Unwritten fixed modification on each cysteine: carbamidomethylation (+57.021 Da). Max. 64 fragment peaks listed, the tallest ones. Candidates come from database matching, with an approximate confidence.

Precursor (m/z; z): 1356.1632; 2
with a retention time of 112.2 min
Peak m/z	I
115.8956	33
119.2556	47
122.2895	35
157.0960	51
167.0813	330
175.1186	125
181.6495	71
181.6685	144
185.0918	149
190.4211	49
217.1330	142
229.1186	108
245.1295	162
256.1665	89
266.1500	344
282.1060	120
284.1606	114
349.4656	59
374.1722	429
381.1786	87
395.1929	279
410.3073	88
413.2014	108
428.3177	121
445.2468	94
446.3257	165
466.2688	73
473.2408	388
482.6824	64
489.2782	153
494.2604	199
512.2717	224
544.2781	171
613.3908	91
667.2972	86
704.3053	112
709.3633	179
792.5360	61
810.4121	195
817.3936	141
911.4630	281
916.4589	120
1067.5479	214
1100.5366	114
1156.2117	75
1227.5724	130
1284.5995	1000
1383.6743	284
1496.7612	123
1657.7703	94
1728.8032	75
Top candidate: IDPSVPFEVACLVGCGVTTGYGSAVR (prob. 99%)
Chemical formula: C118H187N31O38S2
Mass error: +0.9 ppm
Matched intensity: 75%
Cleavages seen: 13 of 25
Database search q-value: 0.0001
Species: Mycobacterium tuberculosis
Neutral mass: 2710.312 Da
Fragment assignments: y1 175.1186; y5 489.2782; y7 709.3633; y8 810.4121; y9 911.4630; y11 1067.5479; y12 1227.5724; y13 1284.5995; y14 1383.6743; y15 1496.7612; y21 2+ 1100.5366; b2 229.1186; b4 413.2014; b5 512.2717; b4-H2O 395.1929; b5-H2O 494.2604; internal VG 157.0960; internal PS-H2O 167.0813; internal PS 185.0918; internal PF-CO 217.1330; internal PF 245.1295; internal PSV-H2O 266.1500; internal PSV 284.1606; internal PFE 374.1722; internal VPFE 473.2408; internal PFEVA 544.2781; internal PFEVAC 704.3053

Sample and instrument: Species: Mycobacterium tuberculosis H37Rv. The protease used was trypsin. MS instrument: Orbitrap Eclipse.